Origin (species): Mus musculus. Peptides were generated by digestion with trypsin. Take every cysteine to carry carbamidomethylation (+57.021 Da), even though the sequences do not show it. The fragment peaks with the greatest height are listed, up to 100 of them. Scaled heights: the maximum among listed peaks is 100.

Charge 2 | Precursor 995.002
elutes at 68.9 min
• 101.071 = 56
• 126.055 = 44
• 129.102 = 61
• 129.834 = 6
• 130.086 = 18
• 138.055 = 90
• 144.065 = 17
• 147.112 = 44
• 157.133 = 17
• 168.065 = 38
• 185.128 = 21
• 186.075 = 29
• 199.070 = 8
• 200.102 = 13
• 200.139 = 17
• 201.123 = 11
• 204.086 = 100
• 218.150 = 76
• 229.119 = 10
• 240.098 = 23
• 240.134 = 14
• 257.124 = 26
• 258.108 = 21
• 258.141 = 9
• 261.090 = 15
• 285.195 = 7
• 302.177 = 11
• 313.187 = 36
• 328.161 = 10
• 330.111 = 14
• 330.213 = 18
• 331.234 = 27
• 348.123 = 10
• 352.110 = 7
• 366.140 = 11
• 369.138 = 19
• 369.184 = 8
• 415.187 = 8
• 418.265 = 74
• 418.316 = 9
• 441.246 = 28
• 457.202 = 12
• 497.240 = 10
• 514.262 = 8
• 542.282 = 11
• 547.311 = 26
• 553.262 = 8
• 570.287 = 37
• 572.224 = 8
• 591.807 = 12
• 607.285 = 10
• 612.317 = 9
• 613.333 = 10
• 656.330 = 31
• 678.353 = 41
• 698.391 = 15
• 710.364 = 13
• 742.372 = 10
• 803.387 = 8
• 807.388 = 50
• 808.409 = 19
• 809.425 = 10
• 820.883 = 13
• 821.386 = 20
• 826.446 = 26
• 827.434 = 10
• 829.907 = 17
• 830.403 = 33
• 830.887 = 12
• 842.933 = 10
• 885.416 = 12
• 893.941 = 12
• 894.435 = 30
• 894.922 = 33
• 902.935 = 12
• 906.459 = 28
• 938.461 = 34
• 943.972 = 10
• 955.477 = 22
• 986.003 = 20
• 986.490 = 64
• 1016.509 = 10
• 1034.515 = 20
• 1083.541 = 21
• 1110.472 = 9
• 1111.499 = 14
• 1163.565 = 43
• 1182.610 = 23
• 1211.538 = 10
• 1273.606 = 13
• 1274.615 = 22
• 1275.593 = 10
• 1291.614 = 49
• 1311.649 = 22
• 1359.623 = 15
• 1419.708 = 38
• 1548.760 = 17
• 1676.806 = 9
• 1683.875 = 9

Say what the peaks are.
101.071 → immonium Q
129.102 → y1-H2O
130.086 → y1-NH3
147.112 → y1
157.133 → a2
185.128 → b2
200.102 → int AQ
200.139 → y2-H2O
201.123 → y2-NH3
218.150 → y2
229.119 → int VE
240.098 → int QE-H2O
257.124 → int QQ
258.108 → int QE
261.090 → int EM
285.195 → a3
313.187 → b3
328.161 → int AQQ
330.111 → int MES-H2O
331.234 → y3
348.123 → int MES
418.265 → y4
441.246 → b4
457.202 → int AQQE
514.262 → int QQEK
542.282 → b9++
547.311 → y5
553.262 → b5-NH3
570.287 → b5
591.807 → b10++
656.330 → b11++
678.353 → y6
698.391 → b6
710.364 → y12++
807.388 → y7
809.425 → b7-NH3
820.883 → b14-H2O++
821.386 → b14-NH3++
826.446 → b7
829.907 → y14-H2O++
830.403 → y14-NH3++
893.941 → y15-H2O++
894.435 → y15-NH3++
902.935 → y15++
906.459 → y8
938.461 → y16++
955.477 → b8
986.003 → prec-H2O++
986.490 → prec-NH3++
1016.509 → y9-H2O
1034.515 → y9
1083.541 → b9
1163.565 → y10
1182.610 → b10
1273.606 → y11-H2O
1291.614 → y11
1311.649 → b11
1419.708 → y12
1548.760 → y13
1676.806 → y14

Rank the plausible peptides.
LAQQEKQEQVEMESLAK
Estimated confidence: 0.99

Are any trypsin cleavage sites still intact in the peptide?
1 missed: after K6.

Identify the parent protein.
MICOS complex subunit Mic60 (Immt, Q8CAQ8), residues 205 to 221.

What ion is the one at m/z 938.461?
That peak, m/z 938.461, is y16++: the last 16 residues (AQQEKQEQVEMESLAK), charge 2+.

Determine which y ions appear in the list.
y1, y2, y3, y4, y5, y6, y7, y8, y9, y10, y11, y12, y13, y14, y15 and y16.